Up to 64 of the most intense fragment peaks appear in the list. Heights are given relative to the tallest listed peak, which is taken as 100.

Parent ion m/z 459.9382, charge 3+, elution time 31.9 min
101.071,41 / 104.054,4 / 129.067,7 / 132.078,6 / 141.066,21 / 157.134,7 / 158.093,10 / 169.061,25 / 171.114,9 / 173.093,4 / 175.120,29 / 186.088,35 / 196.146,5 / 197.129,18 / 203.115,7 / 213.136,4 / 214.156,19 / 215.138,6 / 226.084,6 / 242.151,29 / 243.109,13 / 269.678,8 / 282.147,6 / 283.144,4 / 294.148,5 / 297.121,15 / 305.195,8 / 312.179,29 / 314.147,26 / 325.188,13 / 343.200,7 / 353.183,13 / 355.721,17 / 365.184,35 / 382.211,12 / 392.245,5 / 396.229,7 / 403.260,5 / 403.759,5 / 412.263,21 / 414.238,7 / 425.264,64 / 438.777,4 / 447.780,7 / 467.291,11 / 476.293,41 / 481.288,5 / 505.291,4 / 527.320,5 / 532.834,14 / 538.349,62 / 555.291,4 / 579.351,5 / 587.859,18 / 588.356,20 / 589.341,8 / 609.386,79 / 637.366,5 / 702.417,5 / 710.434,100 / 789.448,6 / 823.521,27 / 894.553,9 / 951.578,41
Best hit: ANQIGALTAILHR
Reliability: confident, 99%
Mods: none; Elemental formula: C60H104N20O17; Calculated mass: 1376.7888 Da; Mass error: +2.9 ppm; Explained intensity: 81%; Bond coverage: 11 of 12; Protein: Metal-dependent carboxypeptidase (C3Y92_08940, A0A4P6HLB2); Order not shown by the fragments: A1-N2
Ions assigned:
mz,ion
175.120,y1
312.179,y2
425.264,y3
213.136,y3²⁺
538.349,y4
269.678,y4²⁺
609.386,y5
305.195,y5²⁺
710.434,y6
355.721,y6²⁺
823.521,y7
412.263,y7²⁺
894.553,y8
447.780,y8²⁺
951.578,y9
476.293,y9²⁺
532.834,y10²⁺
186.088,b2
314.147,b3
555.291,b6
403.260,y7-H2O²⁺
438.777,y8-H2O²⁺
467.291,y9-H2O²⁺
587.859,y11-H2O²⁺
588.356,y11-NH3²⁺
169.061,b2-NH3
297.121,b3-NH3
158.093,a2
129.067,int(GA)
171.114,int(IG)
173.093,int(TA)
197.129,int(LT-H2O)
214.156,int(QI-CO)
215.138,int(LT)
242.151,int(QI)
243.109,int(NQ)
343.200,int(GALT)
101.071,Q immonium
403.759,y7-H2O²⁺ isotope

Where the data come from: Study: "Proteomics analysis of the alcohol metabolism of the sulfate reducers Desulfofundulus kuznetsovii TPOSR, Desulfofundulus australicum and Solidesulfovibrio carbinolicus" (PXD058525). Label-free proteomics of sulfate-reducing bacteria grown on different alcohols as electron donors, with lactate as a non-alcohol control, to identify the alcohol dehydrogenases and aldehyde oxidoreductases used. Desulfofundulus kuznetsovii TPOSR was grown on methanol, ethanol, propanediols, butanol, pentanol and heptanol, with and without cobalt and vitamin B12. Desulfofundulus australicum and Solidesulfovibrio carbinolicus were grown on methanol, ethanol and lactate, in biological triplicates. Sample details: material: cells; genotype: wild type; treatment: electron donor: methanol; dose: 20 mM; medium: sulfate basal medium with cobalt and vitamin B12; time: mid-exponential phase. The digestion used trypsin. These are HCD spectra acquired on Orbitrap Exploris 480.